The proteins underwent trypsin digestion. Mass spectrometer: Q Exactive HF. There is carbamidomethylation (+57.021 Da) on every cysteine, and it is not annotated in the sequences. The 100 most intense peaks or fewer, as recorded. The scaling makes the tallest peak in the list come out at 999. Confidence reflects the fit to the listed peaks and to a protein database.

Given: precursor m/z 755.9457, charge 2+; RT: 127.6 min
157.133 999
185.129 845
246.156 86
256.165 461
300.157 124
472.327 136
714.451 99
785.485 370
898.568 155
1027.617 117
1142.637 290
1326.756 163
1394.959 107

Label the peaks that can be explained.
a2 157.133, b2 185.129, y2 246.156, b3 256.165, internal ALD 300.157, y4 472.327, y6 714.451, y7 785.485, y8 898.568, y9 1027.617, y10 1142.637, y12 1326.756

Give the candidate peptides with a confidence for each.
AIALDELAIEILAR, probability 99%

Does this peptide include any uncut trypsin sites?
No.

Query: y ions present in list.
y2, y4, y6, y7, y8, y9, y10 and y12.

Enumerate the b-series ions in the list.
b2 and b3.

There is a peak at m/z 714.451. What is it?
What appears at m/z 714.451 is y6, namely the last 6 residues (IEILAR), charge 1+.